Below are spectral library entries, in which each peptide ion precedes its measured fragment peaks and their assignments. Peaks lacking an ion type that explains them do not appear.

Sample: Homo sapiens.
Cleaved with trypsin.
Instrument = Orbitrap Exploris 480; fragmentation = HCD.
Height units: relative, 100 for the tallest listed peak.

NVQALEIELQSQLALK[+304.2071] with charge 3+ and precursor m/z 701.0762
157.133/8 "AL-CO internal";
185.128/7 "AL internal";
186.123/51 "a_2+";
198.087/7 "QS-H2O internal";
200.103/9 "QA internal";
214.118/18 "b_2+";
215.139/7 "LE-CO internal";
216.097/17 "QS internal";
225.123/7 "LE-H2O internal";
228.134/6 "VQ internal";
242.150/15 "LQ internal";
243.133/18 "LE internal";
305.214/9 "intact tag";
313.186/7 "QAL internal";
329.182/7 "LQS internal";
342.177/25 "b_3+";
372.176/5 "EIE internal";
413.214/25 "b_4+";
442.228/5 "QALE internal";
451.319/100 "y_1+";
526.297/10 "b_5+";
564.403/76 "y_2+";
635.440/69 "y_3+";
638.313/8 "b_6-NH3+";
655.340/20 "b_6+";
748.523/25 "y_4+";
768.422/10 "b_7+";
876.581/5 "y_5+";
880.438/6 "b_8-NH3+";
897.465/13 "b_8+";
963.615/9 "y_6+"
Estimated probability: 99%

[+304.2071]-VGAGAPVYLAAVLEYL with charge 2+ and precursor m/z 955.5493
136.075/72 "imm Y";
242.150/3 "AAV internal";
256.165/4 "LAA internal";
277.154/6 "y_2-H2O+";
295.164/8 "y_2+";
305.213/3 "intact tag";
342.202/3 "VLE internal";
348.191/8 "YLA internal";
360.191/19 "PVY internal";
404.282/8 "b_1+";
406.197/3 "y_3-H2O+";
473.275/6 "PVYL internal";
532.340/6 "b_3+";
544.312/4 "PVYLA internal";
589.362/9 "b_4+";
615.349/4 "PVYLAA internal";
632.403/4 "a_5+";
660.398/90 "b_5+";
828.523/5 "a_7+";
856.519/100 "b_7+";
991.586/4 "a_8+";
1019.582/66 "b_8+";
1132.667/11 "b_9+";
1203.704/9 "b_10+";
1274.741/8 "b_11+"
Estimated probability: 99%